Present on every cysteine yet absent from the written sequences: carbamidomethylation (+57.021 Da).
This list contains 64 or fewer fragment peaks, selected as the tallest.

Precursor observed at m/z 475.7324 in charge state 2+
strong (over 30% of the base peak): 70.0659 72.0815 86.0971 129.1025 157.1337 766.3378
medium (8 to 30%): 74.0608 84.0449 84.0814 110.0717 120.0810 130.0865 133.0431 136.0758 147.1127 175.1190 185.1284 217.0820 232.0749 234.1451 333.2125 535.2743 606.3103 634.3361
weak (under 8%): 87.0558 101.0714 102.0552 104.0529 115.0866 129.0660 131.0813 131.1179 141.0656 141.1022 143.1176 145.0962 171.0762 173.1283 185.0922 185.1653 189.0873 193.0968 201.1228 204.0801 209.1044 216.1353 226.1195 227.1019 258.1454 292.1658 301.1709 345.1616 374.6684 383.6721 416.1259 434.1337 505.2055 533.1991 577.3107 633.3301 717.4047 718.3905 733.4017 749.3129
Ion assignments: 147.1127 y1 +K, 234.1451 y2 +S, 333.2125 y3 +V, 535.2743 y5 +SD, 606.3103 y6 +A, 766.3378 y7 +C, 383.6721 y7(2+), 185.1284 b2 +AL, 345.1616 b3 +C, 129.1025 y1-H2O, 130.0865 y1-NH3, 216.1353 y2-H2O, 749.3129 y7-NH3, 374.6684 y7-H2O(2+), 157.1337 a2, 204.0801 internal CA-CO, 232.0749 internal CA, 434.1337 internal CASD, 72.0815 imm. V, 84.0814 imm. K-NH3, 86.0971 imm. L/I, 133.0431 imm. C(cam)
Possible peptides:
#1 ALCASDVSK: 0.99
Error: -3.8 ppm | Intensity explained: 69% | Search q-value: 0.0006 | From protein: Twisted gastrulation protein homolog 1 (Twsg1, Q9EP52) | Position in protein: 28-36 | Species: Mus musculus | Order taken from the database: A1-L2, S5-D6

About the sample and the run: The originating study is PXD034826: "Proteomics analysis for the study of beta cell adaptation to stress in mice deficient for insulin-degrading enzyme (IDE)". The analysed material came from Mus musculus. The sample: strain: NOD; material: pancreatic islets. The peptides result from digestion with trypsin. The mass spectrometer used for acquisition was timsTOF. Note that fragments of known charge are reported as if singly charged.